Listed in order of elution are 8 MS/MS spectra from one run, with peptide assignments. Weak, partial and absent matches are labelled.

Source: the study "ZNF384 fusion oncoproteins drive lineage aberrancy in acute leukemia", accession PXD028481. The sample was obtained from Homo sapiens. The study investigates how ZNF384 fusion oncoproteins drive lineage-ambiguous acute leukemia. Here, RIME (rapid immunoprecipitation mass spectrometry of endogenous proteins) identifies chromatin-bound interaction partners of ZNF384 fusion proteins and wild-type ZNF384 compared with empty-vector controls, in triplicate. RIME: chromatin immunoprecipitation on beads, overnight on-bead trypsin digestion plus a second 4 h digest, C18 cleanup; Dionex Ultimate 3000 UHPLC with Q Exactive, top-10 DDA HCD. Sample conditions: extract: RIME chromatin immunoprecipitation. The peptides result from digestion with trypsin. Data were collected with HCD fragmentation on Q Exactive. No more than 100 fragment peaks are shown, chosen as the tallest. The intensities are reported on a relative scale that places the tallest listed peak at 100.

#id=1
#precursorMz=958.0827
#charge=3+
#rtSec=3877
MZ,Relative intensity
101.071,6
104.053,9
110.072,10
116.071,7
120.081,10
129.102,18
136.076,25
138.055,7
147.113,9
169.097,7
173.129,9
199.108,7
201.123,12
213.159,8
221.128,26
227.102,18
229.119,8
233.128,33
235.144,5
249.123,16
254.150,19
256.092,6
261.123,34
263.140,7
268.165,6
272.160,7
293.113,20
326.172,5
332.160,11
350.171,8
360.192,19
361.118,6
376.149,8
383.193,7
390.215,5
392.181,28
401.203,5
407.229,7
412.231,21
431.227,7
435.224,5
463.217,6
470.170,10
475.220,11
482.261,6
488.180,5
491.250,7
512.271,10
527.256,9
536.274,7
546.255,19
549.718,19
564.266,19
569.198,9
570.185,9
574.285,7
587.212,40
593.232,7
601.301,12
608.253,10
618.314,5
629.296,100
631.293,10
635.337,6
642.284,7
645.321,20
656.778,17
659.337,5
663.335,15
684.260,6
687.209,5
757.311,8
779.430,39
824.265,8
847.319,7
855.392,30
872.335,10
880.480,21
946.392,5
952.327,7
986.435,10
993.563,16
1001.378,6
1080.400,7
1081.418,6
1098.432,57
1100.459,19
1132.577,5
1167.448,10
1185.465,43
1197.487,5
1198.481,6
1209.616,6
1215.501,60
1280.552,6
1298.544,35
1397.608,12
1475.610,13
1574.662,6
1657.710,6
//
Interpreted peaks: 147.113 is y1, 412.231 is y3, 527.256 is y4, 642.284 is y5, 757.311 is y6, 872.335 is y7, 1001.378 is y8, 1098.432 is y9, 549.718 is y9++, 1185.465 is y10, 593.232 is y10++, 1298.544 is y11, 1397.608 is y12, 1657.710 is y14, 261.123 is b2, 629.296 is b6, 855.392 is b8, 986.435 is b9, 1100.459 is b10, 1215.501 is b11, 1475.610 is b13, 1574.662 is b14, 129.102 is y1-H2O, 1081.418 is y9-NH3, 1167.448 is y10-H2O, 1280.552 is y11-H2O, 1197.487 is b11-H2O, 1198.481 is b11-NH3, 233.128 is a2, 601.301 is a6, 173.129 is int LS-CO, 199.108 is int PE-CO, 201.123 is int LS, 213.159 is int VL, 227.102 is int PE, 235.144 is int YV-CO, 256.092 is int E(-h2o)SG, 263.140 is int YV, 268.165 is int GLP, 360.192 is int PYV, 361.118 is int MND, 376.149 is int DPY, 475.220 is int DPYV, 587.212 is int PEMND, 684.260 is int PEMNDP, 687.209 is int PEDDDD, 101.071 is imm(Q), 104.053 is imm(M), 110.072 is imm(H), 136.076 is imm(Y)
Candidate: M(ox)LE(-h2o)SGLPEMNDPYVLSPEDDDDHQK (confidence 0.55) or M(ox)LESGLPE(-h2o)MNDPYVLSPEDDDDHQK (confidence 0.15) or M(ox)LESGLPEMND(-h2o)PYVLSPEDDDDHQK (confidence 0.10) or M(ox)LES(-h2o)GLPEMNDPYVLSPEDDDDHQK (confidence 0.05)
Precursor neutral mass: 2871.226 Da

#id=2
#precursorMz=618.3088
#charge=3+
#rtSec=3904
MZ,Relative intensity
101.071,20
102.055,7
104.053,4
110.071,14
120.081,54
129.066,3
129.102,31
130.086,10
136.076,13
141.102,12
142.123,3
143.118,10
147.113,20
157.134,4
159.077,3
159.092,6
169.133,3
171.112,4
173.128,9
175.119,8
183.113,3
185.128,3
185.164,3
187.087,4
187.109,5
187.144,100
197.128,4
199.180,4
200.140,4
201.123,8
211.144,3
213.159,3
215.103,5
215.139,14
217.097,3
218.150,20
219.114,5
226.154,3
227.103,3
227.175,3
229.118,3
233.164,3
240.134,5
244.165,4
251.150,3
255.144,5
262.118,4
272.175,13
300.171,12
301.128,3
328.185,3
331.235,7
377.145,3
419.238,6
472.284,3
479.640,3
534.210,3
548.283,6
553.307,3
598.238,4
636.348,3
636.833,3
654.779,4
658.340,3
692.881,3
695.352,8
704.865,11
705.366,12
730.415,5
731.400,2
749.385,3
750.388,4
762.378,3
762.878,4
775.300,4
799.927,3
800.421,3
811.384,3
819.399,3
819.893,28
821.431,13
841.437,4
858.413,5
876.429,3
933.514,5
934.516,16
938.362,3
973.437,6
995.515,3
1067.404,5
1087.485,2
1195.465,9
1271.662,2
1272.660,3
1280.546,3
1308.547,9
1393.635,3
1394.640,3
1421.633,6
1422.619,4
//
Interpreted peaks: 147.113 is y1, 218.150 is y2, 331.235 is y3, 704.865 is y11++, 762.378 is y12++, 819.893 is y13++, 876.429 is y14++, 215.139 is b2, 129.102 is y1-H2O, 130.086 is y1-NH3, 200.140 is y2-H2O, 201.123 is y2-NH3, 811.384 is y13-NH3++, 197.128 is b2-H2O, 187.144 is a2, 101.071 is imm(Q), 102.055 is imm(E), 104.053 is imm(M), 136.076 is imm(Y), 705.366 is y11++ isotope, 762.878 is y12++ isotope
Candidate: TLN(deam)DMRQEYEQLIAK (confidence 0.90) or TLNDMRQEYEQ(deam)LIAK (confidence 0.05)
Modifications: deamidation on N3 | Molecular formula: C79H129N21O28S | Precursor neutral mass: 1851.905 Da

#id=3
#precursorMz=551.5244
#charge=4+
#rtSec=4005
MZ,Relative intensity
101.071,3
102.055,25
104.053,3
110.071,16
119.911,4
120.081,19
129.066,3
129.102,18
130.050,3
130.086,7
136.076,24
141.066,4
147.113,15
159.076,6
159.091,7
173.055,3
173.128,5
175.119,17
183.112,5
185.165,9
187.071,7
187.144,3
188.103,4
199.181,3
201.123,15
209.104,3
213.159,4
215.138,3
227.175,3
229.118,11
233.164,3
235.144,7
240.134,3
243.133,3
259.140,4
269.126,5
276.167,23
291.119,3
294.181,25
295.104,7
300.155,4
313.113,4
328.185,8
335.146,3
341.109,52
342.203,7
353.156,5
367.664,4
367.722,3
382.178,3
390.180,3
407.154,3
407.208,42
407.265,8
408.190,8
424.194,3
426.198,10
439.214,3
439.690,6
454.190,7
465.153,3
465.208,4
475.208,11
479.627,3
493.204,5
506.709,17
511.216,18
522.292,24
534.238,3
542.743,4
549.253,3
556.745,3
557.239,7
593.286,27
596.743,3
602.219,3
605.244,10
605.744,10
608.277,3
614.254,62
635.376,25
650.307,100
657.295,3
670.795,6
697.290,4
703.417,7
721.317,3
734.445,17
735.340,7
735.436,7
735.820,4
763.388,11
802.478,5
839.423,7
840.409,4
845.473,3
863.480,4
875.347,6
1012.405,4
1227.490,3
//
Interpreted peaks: 147.113 is y1, 294.181 is y2, 407.265 is y3, 522.292 is y4, 635.376 is y5, 734.445 is y6, 367.722 is y6++, 863.480 is y7, 353.156 is b3, 424.194 is b4, 382.178 is b7++, 439.690 is b8++, 475.208 is b9++, 556.745 is b10++, 1227.490 is b11, 614.254 is b11++, 670.795 is b12++, 129.102 is y1-H2O, 130.086 is y1-NH3, 845.473 is y7-H2O, 335.146 is b3-H2O, 608.277 is b6-H2O, 605.244 is b11-H2O++, 605.744 is b11-NH3++, 188.103 is a2, 328.185 is int VID, 342.203 is int LEV, 102.055 is imm(E), 110.071 is imm(H), 120.081 is imm(F), 136.076 is imm(Y)
Candidate: NTHATTHN(deam)AYDLEVIDIFK (confidence 0.98)
Modifications: deamidation on N8 | Molecular formula: C98H147N25O33 | Precursor neutral mass: 2202.068 Da

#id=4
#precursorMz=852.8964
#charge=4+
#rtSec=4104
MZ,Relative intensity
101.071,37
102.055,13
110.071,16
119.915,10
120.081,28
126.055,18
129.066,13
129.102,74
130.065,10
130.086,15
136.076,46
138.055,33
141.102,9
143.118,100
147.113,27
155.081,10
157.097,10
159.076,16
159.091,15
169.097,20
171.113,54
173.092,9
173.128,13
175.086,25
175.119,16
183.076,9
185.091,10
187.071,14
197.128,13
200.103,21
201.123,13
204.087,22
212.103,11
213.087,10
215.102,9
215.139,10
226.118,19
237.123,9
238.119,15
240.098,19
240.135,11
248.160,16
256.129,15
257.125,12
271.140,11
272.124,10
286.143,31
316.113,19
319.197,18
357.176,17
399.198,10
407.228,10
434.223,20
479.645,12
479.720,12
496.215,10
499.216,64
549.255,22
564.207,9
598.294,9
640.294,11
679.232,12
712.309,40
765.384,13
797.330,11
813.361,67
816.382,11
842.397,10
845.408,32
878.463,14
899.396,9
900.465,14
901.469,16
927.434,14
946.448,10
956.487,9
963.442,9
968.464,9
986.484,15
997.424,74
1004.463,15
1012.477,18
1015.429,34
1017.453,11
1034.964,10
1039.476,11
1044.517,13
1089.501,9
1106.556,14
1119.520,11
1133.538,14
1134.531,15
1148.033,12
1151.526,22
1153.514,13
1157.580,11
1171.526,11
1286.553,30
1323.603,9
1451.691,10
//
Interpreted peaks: 147.113 is y1, 248.160 is y2, 319.197 is y3, 434.223 is y4, 549.255 is y5, 712.309 is y6, 813.361 is y7, 1015.429 is y8, 1171.526 is y10, 1286.553 is y11, 171.113 is b2, 286.143 is b3, 357.176 is b4, 986.484 is b10, 1133.538 is b11, 1012.477 is b19++, 1119.520 is b21++, 1148.033 is b22++, 129.102 is y1-H2O, 130.086 is y1-NH3, 997.424 is y8-H2O, 499.216 is y8-H2O++, 1153.514 is y10-H2O, 640.294 is b7-H2O, 968.464 is b10-H2O, 143.118 is a2, 155.081 is int TA-H2O, 157.097 is int GV, 159.076 is int DA-CO, 173.092 is int TA, 187.071 is int DA, 215.102 is int VD, 271.140 is int NGV, 272.124 is int GVD, 316.113 is int DAE, 101.071 is imm(Q), 102.055 is imm(E), 120.081 is imm(F), 136.076 is imm(Y), 159.091 is imm(W)
Candidate: AVDAETAEKAFKQYANDNGVDGVW(ox)TYDDATK (confidence 0.90)
Modifications: oxidation on W24 | Molecular formula: C148H218N38O55 | Precursor neutral mass: 3407.556 Da

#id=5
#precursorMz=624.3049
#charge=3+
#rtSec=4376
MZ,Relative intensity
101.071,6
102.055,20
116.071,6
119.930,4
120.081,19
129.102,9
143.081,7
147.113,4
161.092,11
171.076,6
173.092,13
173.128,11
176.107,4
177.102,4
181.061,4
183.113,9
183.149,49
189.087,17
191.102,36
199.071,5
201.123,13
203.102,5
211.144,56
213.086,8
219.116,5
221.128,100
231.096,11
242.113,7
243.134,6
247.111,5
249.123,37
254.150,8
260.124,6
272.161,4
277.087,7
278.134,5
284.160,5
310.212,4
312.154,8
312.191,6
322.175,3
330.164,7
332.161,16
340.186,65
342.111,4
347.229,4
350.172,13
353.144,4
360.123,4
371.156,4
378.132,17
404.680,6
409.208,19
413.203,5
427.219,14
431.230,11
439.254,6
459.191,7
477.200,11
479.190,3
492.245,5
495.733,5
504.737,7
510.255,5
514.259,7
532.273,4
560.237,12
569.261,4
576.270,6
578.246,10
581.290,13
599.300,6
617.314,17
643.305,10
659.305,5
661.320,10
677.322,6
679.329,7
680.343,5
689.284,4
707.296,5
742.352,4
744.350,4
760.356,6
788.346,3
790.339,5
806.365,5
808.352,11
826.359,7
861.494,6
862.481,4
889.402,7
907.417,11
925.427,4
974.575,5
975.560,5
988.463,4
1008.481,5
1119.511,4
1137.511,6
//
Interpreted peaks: 147.113 is y1, 347.229 is y3, 599.300 is y13++, 744.350 is b8, 129.102 is y1-H2O, 659.305 is b15-H2O++
Candidate: KDASSSPASTASSASSTSLK as its M+1 isotope (confidence 0.25)
Precursor neutral mass: 1869.893 Da (M+1 peak)

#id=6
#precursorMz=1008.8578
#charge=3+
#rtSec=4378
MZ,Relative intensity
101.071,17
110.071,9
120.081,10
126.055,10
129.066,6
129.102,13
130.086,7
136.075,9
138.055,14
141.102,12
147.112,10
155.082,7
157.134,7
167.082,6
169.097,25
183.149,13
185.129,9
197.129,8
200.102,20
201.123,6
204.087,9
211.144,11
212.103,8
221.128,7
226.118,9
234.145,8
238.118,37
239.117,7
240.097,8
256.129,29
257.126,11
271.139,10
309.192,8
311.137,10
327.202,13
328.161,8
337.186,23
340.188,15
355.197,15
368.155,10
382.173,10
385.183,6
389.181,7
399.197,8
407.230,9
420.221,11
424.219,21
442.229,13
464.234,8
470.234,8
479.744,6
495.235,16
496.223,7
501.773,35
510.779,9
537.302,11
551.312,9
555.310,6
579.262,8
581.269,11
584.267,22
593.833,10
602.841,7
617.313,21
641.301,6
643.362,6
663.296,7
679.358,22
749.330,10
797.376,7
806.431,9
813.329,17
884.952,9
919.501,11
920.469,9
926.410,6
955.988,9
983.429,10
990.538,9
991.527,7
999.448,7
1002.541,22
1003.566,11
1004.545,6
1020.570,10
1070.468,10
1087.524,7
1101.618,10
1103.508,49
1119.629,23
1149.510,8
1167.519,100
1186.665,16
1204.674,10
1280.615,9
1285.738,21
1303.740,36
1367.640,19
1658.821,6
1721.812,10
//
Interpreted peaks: 147.112 is y1, 234.145 is y2, 464.234 is y4, 579.262 is y5, 813.329 is y7, 926.410 is y8, 983.429 is y9, 1070.468 is y10, 1167.519 is y11, 584.267 is y11++, 1280.615 is y12, 1367.640 is y13, 1721.812 is y17, 185.129 is b2, 679.358 is b6, 990.538 is b9, 1204.674 is b11, 602.841 is b11++, 1303.740 is b12, 129.102 is y1-H2O, 130.086 is y1-NH3, 749.330 is y7-CH4SO, 1149.510 is y11-H2O, 1186.665 is b11-H2O, 593.833 is b11-H2O++, 1285.738 is b12-H2O, 643.362 is b12-H2O++, 157.134 is a2, 238.118 is int PAS-H2O, 256.129 is int PAS, 355.197 is int VPAS, 442.229 is int PASVS, 495.235 is int PPHY, 555.310 is int PASVSL, 110.071 is imm(H), 136.075 is imm(Y)
Candidate: LAPPHYPTLLTVPASVSLPSGISM(ox)DTESK (confidence 0.99)
Modifications: oxidation on M24 | Molecular formula: C135H218N32O44S | Precursor neutral mass: 3023.552 Da

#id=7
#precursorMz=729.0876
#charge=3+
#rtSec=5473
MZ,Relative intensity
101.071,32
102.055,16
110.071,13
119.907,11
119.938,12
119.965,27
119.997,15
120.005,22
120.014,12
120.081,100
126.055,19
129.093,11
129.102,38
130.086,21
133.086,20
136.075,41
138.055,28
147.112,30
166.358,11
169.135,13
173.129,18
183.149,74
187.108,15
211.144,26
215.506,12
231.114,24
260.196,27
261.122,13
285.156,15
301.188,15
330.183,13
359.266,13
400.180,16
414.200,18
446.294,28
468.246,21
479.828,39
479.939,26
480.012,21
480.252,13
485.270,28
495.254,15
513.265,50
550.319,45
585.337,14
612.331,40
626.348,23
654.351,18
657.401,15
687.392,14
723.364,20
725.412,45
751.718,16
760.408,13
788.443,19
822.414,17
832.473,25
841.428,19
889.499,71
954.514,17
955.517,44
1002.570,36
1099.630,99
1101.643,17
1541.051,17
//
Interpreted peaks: 147.112 is y1, 260.196 is y2, 359.266 is y3, 446.294 is y4, 788.443 is y7, 889.499 is y8, 1002.570 is y9, 1099.630 is y10, 550.319 is y10++, 414.200 is b4, 513.265 is b5, 626.348 is b6, 725.412 is b7, 129.102 is y1-H2O, 130.086 is y1-NH3, 495.254 is b5-H2O, 955.517 is b9-H2O, 485.270 is a5, 183.149 is int LP-CO, 187.108 is int VS, 211.144 is int LP, 285.156 is int GQV, 400.180 is int N(deam)GQV, 101.071 is imm(Q), 120.081 is imm(F)
Candidate: LN(deam)GQVLVFTLPLTDQVSVIK (confidence 0.90) or LNGQ(deam)VLVFTLPLTDQVSVIK (confidence 0.05)
Modifications: deamidation on N2 | Molecular formula: C101H169N23O30 | Precursor neutral mass: 2184.241 Da

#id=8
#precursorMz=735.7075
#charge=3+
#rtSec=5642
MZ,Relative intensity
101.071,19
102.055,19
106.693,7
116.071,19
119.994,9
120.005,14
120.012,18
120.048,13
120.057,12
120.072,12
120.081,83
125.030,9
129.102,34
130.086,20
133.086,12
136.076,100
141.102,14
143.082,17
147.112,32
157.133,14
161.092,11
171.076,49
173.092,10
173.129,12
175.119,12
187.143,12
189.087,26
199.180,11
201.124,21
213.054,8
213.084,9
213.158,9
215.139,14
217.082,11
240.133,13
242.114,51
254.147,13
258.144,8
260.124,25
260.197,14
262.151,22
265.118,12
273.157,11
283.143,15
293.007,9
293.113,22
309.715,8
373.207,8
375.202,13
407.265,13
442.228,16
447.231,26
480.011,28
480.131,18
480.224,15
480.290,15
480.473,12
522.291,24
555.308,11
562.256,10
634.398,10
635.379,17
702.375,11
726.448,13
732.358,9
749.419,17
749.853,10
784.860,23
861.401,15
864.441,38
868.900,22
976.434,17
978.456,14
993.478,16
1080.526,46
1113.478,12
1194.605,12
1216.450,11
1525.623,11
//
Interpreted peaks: 147.112 is y1, 260.197 is y2, 407.265 is y3, 522.291 is y4, 635.379 is y5, 864.441 is y7, 993.478 is y8, 1080.526 is y9, 189.087 is b2, 260.124 is b3, 373.207 is b4, 129.102 is y1-H2O, 130.086 is y1-NH3, 171.076 is b2-H2O, 242.114 is b3-H2O, 442.228 is b5-H2O, 555.308 is b6-H2O, 702.375 is b7-H2O, 1194.605 is b11-H2O, 161.092 is a2, 173.092 is int TA, 173.129 is int IS-CO, 201.124 is int IS, 217.082 is int SE, 265.118 is int YE-CO, 293.113 is int YE, 102.055 is imm(E), 120.081 is imm(F), 136.076 is imm(Y)
Candidate: STAISLFYELSENDLN(deam)FIK (confidence 0.80) or STAISLFYELSEN(deam)DLNFIK (confidence 0.20)
Precursor neutral mass: 2204.101 Da